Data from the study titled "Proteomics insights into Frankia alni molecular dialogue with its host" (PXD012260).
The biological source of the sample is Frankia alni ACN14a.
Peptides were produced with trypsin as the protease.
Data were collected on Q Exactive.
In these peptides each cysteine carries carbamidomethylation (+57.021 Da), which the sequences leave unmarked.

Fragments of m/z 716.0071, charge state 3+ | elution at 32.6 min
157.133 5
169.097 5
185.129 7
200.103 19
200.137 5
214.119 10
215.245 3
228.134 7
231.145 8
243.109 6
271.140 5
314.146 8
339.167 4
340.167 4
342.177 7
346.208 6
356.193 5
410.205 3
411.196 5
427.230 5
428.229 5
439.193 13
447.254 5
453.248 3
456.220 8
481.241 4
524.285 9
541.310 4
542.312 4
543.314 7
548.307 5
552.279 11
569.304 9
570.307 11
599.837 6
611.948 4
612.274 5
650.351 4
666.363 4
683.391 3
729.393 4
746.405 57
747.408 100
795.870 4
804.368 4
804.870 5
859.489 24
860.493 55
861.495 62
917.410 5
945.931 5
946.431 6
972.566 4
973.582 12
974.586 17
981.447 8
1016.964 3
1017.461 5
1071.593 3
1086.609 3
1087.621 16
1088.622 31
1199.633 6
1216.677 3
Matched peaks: 981.447: y17(2+); 185.129: b2; 543.314: y5; 946.431: y16(2+) 13C; 157.133: a2; 917.410: y15(2+); 804.870: y13(2+) 13C; 1017.461: y18(2+) 13C; 945.931: y16(2+); 804.368: y13(2+); 1016.964: y18(2+)
Peptide: IAAGPECESRPFCQPGLEK
Confidence: very likely, 90%
Close rivals: none in contention
PTMs: only the fixed ones
Formula: C91H144N26O30S2
Theoretical neutral mass: 2144.9983 Da
Share of listed intensity explained: 9%
Cleavages seen: 6 of 18
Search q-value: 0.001
Source protein: Amino acid ABC transporter amino acid-binding protein (FRAAL6729, Q0RB36)
Residues: 178-196
Species: Frankia alni
Precursor neutral mass: 2144.999 Da
Stretches of unproven order: P5-E6, C7-Q14, P15-K19